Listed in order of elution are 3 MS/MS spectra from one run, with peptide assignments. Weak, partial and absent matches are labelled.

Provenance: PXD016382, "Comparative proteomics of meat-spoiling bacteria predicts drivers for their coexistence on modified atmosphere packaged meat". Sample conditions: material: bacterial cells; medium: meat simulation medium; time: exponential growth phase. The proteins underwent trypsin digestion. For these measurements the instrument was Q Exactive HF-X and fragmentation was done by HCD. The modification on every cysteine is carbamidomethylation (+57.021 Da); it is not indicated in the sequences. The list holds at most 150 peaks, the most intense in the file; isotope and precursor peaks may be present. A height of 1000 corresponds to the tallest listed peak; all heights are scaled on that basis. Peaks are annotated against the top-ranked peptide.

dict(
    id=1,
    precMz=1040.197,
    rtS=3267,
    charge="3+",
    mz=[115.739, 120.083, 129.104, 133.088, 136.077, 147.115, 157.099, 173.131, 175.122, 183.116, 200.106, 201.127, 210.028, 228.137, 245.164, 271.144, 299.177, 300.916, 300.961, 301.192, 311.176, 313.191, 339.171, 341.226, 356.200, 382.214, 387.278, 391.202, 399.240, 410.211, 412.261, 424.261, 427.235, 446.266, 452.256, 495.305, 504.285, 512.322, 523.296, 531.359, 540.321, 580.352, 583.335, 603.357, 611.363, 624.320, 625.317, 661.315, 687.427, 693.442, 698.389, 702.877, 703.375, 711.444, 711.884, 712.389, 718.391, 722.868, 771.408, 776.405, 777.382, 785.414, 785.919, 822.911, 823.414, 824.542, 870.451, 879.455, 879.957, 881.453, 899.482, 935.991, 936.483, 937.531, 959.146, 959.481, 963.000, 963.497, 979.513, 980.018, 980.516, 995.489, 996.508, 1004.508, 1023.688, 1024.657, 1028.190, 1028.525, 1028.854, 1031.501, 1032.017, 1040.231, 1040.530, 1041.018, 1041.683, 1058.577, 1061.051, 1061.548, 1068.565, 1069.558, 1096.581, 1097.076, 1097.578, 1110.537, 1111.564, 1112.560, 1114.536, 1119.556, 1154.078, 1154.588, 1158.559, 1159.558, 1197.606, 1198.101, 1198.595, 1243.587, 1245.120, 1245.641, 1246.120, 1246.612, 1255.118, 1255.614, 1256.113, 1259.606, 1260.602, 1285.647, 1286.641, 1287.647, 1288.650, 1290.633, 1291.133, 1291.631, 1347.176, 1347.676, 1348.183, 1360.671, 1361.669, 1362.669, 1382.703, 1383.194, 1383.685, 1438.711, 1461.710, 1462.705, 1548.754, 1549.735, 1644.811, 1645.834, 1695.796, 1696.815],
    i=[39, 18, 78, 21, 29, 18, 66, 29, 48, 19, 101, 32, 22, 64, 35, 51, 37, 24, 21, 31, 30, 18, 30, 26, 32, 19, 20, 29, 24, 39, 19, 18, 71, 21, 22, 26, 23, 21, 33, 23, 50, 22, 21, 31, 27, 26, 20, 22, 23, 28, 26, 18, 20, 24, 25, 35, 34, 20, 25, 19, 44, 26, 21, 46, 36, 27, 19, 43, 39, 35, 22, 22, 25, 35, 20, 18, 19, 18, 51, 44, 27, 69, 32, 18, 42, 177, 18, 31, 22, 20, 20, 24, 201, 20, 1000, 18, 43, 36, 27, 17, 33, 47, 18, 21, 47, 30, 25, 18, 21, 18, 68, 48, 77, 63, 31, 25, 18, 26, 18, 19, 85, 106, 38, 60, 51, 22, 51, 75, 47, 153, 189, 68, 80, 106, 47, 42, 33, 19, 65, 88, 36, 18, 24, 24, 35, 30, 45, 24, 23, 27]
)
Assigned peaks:
- immonium F, 120.08
- immonium Y, 136.08
- y1, 175.12
- y3, 391.20
- y4, 504.29
- y5, 603.36
- b6, 624.32
- b6+i, 625.32
- b13-18^2, 702.88
- b13-17^2, 703.38
- b13^2, 711.88
- b13^2+i, 712.39
- y6, 718.39
- b14-18^2, 776.41
- b14^2, 785.41
- b14^2+i, 785.92
- b16-18^2, 870.45
- b16^2, 879.46
- b16^2+i, 879.96
- y7, 881.45
- b8, 899.48
- b9-17, 979.51
- b9-17+i, 980.52
- y8, 995.49
- b20-17^2, 1110.54
- b10, 1111.56
- b10+i, 1112.56
- y9, 1158.56
- y9+i, 1159.56
- y10, 1259.61
- y10+i, 1260.60
- y11, 1360.67
- y11+i, 1361.67
- y11+2i, 1362.67
- y12, 1461.71
- y12+i, 1462.71
- y13, 1548.75
- y14, 1695.80
Proposed peptide: NGTTLHFKPDPTIFSTTTYNYDVLSER as its M+1 isotope 0.99
PTMs: none

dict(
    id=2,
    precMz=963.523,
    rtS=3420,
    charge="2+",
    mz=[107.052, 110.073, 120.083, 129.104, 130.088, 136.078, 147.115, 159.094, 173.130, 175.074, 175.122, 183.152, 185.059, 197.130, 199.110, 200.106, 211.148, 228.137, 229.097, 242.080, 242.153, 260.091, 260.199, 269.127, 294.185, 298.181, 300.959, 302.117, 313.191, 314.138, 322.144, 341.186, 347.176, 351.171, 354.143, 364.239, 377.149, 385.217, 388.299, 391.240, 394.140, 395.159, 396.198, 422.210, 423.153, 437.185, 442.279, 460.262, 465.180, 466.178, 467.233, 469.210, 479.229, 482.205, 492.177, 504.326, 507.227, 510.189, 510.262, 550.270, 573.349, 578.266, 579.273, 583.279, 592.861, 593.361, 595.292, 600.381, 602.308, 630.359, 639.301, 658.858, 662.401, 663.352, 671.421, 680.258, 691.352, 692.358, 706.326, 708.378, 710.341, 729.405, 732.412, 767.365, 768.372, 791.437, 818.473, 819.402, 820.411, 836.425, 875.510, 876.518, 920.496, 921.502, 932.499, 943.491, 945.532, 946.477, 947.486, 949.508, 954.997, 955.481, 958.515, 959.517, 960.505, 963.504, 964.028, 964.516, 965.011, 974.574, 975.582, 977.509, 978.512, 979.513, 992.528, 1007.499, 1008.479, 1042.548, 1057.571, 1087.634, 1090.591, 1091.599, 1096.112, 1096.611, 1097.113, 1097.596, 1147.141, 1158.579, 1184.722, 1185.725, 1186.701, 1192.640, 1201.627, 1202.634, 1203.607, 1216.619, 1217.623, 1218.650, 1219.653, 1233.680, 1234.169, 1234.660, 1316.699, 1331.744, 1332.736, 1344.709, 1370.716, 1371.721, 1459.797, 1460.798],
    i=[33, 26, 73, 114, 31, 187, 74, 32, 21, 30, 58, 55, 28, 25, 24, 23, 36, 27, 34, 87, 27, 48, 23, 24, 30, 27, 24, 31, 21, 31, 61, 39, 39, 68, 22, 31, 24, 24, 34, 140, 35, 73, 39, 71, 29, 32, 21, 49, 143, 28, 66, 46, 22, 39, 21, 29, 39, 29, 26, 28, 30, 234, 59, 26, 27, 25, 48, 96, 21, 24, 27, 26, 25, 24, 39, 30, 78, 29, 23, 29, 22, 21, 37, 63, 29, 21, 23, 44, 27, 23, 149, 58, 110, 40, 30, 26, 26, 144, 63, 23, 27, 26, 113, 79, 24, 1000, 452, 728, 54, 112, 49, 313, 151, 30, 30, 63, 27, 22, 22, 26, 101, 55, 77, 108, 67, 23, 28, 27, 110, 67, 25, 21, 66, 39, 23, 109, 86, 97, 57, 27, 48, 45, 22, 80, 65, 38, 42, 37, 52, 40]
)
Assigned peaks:
- immonium F, 120.08
- y1-18, 129.10
- y1-17, 130.09
- y1, 147.12
- internal AGA, 200.11
- internal GAI, 242.15
- y2, 294.19
- internal AIQ, 313.19
- internal D(-h2o)ANA, 354.14
- b4, 396.20
- b5, 467.23
- b6-17, 507.23
- y4, 510.26
- b7-17, 578.27
- b7-17+i, 579.27
- internal PIGAED, 583.28
- b7, 595.29
- y5, 639.30
- b8-17, 691.35
- b8-17+i, 692.36
- b8, 708.38
- y6, 710.34
- y7, 767.37
- y7+i, 768.37
- b9-17, 819.40
- b9-17+i, 820.41
- b10-17, 932.50
- p-17^2, 955.00
- y9, 977.51
- y9+i, 978.51
- y9+2i, 979.51
- y10, 1090.59
- y10+i, 1091.60
- y11-17, 1201.63
- y11-17+i, 1202.63
- y11, 1218.65
- y11+i, 1219.65
- y12, 1331.74
- y14, 1459.80
- y14+i, 1460.80
Proposed peptide: LD(-h2o)ANAGAIQLPIGAEDTFK 0.85; or another sequence or form 0.15
PTMs: dehydration on D2

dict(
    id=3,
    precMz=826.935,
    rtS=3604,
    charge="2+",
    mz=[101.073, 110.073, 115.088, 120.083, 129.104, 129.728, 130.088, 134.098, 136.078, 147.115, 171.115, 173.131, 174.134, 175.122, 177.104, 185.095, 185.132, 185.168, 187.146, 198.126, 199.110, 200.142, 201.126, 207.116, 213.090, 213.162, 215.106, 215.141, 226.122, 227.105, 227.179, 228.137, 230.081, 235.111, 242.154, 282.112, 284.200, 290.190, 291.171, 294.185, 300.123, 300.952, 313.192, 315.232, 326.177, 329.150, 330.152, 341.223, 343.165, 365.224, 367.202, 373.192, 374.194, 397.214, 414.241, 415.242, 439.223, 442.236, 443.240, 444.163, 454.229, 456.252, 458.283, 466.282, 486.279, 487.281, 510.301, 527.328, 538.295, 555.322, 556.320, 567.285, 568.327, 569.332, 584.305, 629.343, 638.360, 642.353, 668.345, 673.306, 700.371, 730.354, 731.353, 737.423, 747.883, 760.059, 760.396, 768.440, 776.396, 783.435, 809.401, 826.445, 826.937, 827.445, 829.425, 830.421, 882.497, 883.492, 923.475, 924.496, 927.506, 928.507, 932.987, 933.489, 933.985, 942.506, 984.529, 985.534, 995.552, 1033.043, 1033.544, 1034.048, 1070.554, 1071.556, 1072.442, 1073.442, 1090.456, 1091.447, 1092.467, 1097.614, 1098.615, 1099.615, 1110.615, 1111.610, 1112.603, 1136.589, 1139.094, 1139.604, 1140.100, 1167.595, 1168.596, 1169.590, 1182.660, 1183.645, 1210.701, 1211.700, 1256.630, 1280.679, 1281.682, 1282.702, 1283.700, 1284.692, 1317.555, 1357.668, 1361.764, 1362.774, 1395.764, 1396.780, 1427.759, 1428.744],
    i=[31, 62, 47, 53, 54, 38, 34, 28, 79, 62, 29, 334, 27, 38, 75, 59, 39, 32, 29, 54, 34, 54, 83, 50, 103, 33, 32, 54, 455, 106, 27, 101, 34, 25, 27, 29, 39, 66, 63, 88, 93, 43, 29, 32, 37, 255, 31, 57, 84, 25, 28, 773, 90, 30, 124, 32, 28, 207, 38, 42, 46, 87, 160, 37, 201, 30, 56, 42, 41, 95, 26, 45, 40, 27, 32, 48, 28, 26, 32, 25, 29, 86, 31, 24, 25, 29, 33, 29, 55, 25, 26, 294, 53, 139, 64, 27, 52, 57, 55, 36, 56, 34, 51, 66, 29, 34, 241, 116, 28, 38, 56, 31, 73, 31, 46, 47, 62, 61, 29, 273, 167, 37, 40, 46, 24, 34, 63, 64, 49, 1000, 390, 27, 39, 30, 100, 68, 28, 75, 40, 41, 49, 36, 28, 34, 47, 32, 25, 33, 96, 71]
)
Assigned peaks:
- immonium Q, 101.07
- immonium F, 120.08
- y1, 175.12
- a2, 198.13
- b2, 226.12
- b3, 373.19
- b3+i, 374.19
- a4, 458.28
- b4, 486.28
- b4+i, 487.28
- y10^2, 584.31
- y7, 776.40
- p^2, 826.94
- y8, 923.48
- y9, 1070.55
- y9+i, 1071.56
- y10, 1167.60
- y10+i, 1168.60
- y10+2i, 1169.59
- y11, 1280.68
- y11+i, 1281.68
- y12, 1427.76
Proposed peptide: PQFIPFFGSSELQR 0.80; or another sequence or form 0.20